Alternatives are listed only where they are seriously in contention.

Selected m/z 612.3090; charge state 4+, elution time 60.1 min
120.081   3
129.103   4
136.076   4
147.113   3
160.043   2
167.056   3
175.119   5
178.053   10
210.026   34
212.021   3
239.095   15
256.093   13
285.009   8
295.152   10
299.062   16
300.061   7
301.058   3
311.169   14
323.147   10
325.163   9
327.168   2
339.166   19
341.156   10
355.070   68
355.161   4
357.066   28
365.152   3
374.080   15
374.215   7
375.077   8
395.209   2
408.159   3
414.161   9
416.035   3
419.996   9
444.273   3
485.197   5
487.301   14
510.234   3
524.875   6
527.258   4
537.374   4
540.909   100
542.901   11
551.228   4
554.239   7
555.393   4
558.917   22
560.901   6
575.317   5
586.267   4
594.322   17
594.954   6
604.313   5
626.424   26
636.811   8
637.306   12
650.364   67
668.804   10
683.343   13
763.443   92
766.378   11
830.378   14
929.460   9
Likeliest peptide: KVIITAPSNDAPM[Oxidation]YVM[Oxidation]GVNHEK (confidence 0.90)
PTMs: oxidation on M13 and oxidation on M16
Monoisotopic mass: 2445.2032 Da
Precursor mass error: +1.5 ppm
Bonds covered: 8 of 21
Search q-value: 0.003
Measured neutral mass: 2445.207 Da
Stretches of unproven order: K1-T5, P7-A11, P12-Y14, G17-V18, N19-E21
Ions assigned:
147.113: y1
527.258: y4
683.343: y6
830.378: y7
929.460: y8
668.804: y11++
555.393: b5
626.424: b6
129.103: y1-H2O
395.209: y3-H2O
510.234: y4-NH3
636.811: y11-CH4SO++
537.374: b5-H2O
136.076: imm(Y)

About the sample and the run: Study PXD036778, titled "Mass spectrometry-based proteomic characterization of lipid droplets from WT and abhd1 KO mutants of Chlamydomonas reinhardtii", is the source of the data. Origin (species): Chlamydomonas reinhardtii. Sample conditions: material: isolated lipid droplets; treatment: nitrogen starvation; genotype: abhd1-2 knockout. Digestion protease: trypsin. Spectra from Q Exactive HF.